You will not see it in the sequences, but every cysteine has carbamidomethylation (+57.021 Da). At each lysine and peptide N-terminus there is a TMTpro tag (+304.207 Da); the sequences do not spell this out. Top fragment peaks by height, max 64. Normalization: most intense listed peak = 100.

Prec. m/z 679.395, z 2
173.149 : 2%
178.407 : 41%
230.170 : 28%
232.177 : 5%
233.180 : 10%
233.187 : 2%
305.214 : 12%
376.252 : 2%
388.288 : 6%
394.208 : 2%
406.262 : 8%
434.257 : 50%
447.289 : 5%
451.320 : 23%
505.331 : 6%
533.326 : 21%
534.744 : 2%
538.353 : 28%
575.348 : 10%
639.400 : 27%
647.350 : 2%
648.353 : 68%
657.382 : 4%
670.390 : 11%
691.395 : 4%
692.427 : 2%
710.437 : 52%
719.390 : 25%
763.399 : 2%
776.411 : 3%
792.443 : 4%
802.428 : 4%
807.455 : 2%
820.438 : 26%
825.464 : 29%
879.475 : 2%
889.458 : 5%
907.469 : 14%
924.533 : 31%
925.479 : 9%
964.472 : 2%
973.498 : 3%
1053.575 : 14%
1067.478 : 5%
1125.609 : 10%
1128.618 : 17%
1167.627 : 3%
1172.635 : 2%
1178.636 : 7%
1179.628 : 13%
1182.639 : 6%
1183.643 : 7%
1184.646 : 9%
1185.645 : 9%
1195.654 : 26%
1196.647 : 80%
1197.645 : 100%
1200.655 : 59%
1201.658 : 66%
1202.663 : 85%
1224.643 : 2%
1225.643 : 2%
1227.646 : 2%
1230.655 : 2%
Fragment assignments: y1 +K = 451.32, y2 +S = 538.35, y3 +T = 639.40, y4 +A = 710.44, y5 +D = 825.46, y6 +V = 924.53, b1 +E = 434.26, b2 +V = 533.33, b3 +D = 648.35, b4 +A = 719.39, b5 +T = 820.44, b6 +S = 907.47, y4-H2O = 692.43, y5-H2O = 807.46, b5-H2O = 802.43, b6-H2O = 889.46, a1 = 406.26, a2 = 505.33, a4 = 691.40, a5 = 792.44, a6 = 879.48, precursor-H2O++ = 670.39, whole tag = 305.21
Likeliest peptide: EVDATSK
Reliability: almost certain
Modified residues: only the fixed ones
Monoisotopic mass: 1356.7746 Da
Share of listed intensity explained: 40%
Measured neutral mass: 1356.775 Da

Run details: organism=Homo sapiens. The proteins underwent trypsin digestion. Peptides were fragmented with HCD and the spectra were recorded on Orbitrap Fusion Lumos.